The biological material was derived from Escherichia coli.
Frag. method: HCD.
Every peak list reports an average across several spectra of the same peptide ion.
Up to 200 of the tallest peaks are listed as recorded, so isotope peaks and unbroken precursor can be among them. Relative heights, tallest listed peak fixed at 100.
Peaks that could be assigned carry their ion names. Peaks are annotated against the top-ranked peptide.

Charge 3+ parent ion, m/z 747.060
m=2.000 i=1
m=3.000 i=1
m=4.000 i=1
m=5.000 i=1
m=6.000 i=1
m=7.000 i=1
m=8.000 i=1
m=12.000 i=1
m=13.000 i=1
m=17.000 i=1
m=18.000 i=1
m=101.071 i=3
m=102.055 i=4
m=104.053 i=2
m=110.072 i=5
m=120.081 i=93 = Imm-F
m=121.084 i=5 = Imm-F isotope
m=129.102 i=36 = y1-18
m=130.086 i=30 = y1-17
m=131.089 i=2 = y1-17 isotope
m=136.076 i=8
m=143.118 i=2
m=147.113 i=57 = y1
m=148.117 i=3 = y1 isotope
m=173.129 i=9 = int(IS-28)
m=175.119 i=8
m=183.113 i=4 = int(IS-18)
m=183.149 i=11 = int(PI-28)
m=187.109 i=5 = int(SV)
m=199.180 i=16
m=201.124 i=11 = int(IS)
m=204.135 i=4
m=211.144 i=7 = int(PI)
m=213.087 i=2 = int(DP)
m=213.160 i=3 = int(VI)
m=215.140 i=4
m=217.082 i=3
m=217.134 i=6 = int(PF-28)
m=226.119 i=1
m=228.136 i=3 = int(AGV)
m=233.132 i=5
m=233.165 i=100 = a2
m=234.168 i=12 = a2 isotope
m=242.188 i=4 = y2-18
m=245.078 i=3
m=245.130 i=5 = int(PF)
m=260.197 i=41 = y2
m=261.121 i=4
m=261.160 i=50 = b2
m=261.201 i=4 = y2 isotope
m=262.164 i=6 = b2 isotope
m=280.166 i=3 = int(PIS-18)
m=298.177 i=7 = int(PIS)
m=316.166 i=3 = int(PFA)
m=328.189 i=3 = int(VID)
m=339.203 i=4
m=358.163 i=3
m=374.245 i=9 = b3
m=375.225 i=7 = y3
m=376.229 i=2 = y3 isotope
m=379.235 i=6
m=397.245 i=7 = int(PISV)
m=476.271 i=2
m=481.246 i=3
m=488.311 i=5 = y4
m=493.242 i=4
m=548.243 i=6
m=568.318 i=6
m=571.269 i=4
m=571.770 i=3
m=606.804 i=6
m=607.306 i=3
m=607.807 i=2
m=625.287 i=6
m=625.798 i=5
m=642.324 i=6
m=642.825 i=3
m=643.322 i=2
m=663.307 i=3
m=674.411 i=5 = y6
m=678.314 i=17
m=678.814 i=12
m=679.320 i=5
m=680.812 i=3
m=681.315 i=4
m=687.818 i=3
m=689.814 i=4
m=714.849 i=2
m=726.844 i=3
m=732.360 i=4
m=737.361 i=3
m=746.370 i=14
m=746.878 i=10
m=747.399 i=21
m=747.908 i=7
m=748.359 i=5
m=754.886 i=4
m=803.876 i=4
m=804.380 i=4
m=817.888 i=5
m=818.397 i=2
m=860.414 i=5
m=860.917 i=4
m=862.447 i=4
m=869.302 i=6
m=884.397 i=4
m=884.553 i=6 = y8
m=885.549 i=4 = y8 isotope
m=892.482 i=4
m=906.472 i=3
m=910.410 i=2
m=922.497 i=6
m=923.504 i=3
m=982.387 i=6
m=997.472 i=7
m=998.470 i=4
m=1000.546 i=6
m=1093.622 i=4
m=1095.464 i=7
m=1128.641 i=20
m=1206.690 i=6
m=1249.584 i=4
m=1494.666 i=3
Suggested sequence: FILLDEPFAGVDPISVIDIK with a potassium ion in place of a proton (+37.956 Da); the site is not settled
Match confidence: 90%
Close rivals: none in contention
Source protein: Lipopolysaccharide export system ATP-binding protein LptB (lptB, P0A9V1) | Position in protein: 158-177